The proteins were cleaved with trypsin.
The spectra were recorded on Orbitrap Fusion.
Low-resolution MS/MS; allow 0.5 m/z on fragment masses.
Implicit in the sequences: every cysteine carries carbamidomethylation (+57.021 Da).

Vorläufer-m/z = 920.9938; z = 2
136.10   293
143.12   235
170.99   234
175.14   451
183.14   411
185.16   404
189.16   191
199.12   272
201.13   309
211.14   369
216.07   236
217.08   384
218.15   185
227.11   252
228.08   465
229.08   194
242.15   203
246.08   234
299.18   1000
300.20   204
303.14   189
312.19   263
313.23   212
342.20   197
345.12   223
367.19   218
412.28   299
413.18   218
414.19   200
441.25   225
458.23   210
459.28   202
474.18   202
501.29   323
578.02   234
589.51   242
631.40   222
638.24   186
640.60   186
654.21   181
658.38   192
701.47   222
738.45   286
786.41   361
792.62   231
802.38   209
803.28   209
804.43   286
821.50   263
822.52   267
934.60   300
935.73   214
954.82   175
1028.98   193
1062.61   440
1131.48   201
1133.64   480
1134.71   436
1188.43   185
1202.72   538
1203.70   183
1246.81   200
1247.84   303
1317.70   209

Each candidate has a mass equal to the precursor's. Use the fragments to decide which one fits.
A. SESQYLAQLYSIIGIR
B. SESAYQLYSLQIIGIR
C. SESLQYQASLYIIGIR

Answer: A

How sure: 99%
Ions assigned: 136.10 (immonium Y), 175.14 (y1+), 189.16 (a2+), 199.12 (b2-H2O+), 217.08 (b2+), 345.12 (y3+), 441.25 (y4-NH3+), 458.23 (y4+), 658.38 (y6+), 804.43 (y7-NH3+), 821.50 (y7+), 934.60 (y8+), 935.73 (y8+ 13C), 1062.61 (y9+), 1133.64 (y10+), 1134.71 (y10+ 13C), 1246.81 (y11+)